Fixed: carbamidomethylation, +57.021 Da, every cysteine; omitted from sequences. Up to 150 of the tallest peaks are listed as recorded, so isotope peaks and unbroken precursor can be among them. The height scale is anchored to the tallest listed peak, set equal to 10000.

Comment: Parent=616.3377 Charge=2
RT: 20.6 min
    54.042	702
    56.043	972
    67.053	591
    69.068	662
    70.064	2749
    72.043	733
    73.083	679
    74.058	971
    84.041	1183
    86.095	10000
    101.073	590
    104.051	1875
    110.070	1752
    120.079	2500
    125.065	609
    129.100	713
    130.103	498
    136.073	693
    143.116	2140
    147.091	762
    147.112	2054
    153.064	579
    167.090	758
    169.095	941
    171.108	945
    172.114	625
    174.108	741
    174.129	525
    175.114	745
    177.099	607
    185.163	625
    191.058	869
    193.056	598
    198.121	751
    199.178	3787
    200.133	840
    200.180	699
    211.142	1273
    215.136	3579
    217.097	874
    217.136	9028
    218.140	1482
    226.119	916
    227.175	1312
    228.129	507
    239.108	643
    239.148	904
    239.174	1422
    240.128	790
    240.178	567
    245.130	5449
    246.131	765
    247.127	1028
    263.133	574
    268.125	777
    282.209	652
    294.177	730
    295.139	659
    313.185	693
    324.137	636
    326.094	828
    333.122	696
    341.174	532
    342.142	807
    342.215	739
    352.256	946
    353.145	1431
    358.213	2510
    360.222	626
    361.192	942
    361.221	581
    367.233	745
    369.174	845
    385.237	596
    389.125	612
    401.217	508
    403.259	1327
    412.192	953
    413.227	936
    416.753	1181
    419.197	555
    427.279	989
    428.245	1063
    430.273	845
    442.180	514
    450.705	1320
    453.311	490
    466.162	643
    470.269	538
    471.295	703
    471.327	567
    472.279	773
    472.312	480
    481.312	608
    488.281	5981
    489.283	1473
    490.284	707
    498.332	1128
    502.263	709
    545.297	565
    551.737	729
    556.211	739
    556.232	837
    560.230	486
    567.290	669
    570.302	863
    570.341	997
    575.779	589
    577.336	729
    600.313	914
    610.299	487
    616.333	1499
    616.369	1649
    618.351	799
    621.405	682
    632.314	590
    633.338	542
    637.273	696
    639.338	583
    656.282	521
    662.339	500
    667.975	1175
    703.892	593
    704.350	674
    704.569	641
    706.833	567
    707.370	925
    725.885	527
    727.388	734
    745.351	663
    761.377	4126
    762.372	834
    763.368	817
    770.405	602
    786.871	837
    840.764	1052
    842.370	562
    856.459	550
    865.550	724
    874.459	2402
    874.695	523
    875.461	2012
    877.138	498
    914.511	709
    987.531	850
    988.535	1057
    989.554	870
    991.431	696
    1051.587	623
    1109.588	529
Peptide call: MLIIGSEPPFK - very strong, 99%
PTMs: none
Molecular formula: C58H94N12O15S
Calculated mass: 1230.6682 Da
Precursor mass error: -6.0 ppm
Share of listed intensity explained: 38%
Bond coverage: 7 of 10
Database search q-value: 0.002
Neutral mass: 1230.661 Da
Order taken from the database: M1-L2, S6-E7
Fragment assignments: 70.064 is imm P, 86.095 is imm L/I, 104.051 is imm M, 120.079 is imm F, 129.100 is y1-18, 147.112 is y1, 217.136 is a2, 218.140 is a2 13C, 245.130 is b2, 246.131 is b2 13C, 294.177 is y2, 358.213 is b3, 470.269 is y4-18, 471.295 is b4, 488.281 is y4, 489.283 is y4 13C, 490.284 is y4 13C2, 616.333 is p^2+, 704.350 is y6, 761.377 is y7, 856.459 is y8-18, 874.459 is y8, 875.461 is y8 13C, 987.531 is y9, 988.535 is y9 13C

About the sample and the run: Digestion: trypsin. The measurements were made on 6540 Q-TOF LC/MS.